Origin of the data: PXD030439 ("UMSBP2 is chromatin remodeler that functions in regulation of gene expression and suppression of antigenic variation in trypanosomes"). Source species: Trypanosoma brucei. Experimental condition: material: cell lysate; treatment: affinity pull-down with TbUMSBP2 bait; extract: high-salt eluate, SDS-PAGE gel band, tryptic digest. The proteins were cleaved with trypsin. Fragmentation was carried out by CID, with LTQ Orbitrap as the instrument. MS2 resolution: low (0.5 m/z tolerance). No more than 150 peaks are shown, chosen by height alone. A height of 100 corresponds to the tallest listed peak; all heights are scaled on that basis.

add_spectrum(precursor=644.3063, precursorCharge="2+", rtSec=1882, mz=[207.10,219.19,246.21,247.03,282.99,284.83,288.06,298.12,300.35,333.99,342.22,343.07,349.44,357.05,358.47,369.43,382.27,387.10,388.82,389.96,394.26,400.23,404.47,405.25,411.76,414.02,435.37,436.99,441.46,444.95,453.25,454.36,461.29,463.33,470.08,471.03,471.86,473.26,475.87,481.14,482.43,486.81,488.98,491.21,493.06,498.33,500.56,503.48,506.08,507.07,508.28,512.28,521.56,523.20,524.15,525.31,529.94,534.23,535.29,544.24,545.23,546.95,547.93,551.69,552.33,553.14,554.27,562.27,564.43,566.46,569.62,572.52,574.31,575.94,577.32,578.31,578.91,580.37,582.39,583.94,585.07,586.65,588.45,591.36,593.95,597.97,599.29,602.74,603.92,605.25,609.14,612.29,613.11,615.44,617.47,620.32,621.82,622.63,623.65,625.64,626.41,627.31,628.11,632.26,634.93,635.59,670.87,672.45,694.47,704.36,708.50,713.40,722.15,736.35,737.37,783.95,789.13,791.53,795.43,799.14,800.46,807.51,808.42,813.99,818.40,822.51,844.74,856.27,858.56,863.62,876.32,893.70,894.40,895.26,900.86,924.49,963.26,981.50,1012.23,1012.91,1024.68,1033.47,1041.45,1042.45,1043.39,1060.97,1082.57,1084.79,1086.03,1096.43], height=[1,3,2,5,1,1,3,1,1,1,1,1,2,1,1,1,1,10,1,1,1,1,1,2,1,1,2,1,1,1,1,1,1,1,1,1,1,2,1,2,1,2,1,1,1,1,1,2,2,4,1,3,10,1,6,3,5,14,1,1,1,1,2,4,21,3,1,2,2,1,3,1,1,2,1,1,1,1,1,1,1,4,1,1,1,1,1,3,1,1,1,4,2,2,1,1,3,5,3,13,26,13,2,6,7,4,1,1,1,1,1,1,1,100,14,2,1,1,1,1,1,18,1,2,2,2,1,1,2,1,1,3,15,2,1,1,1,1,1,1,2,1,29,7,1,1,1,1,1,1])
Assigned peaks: y6 736.35, y9 1041.45, b5 552.33, y7 807.51, y8 894.40, y6 iso1 737.37, b5-H2O 534.23, y9²⁺ 521.56, b9 1042.45, b6-NH3 632.26, y4 524.15, b2 247.03, b5 iso1 553.14, a2 219.19, y4 iso1 525.31, y8 iso1 895.26, y7 iso1 808.42, b9 iso1 1043.39, b5-H2O iso1 535.29
Peptide matches: {"FVFSAPDYDAR": "confident"}
Modifications: none; Chemical formula: C60H82N14O18; Precursor mass error: +3.8 ppm; Explained intensity: 53%; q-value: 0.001; From protein: Retrotransposon hot spot (RHS) protein, putative (3B10.125, D7SGA2); Position in protein: 500-510; Protein's organism: Trypanosoma brucei; Measured neutral mass: 1286.598 Da; Stretches of unproven order: F1-V2, P6-D7, Y8-D9, A10-R11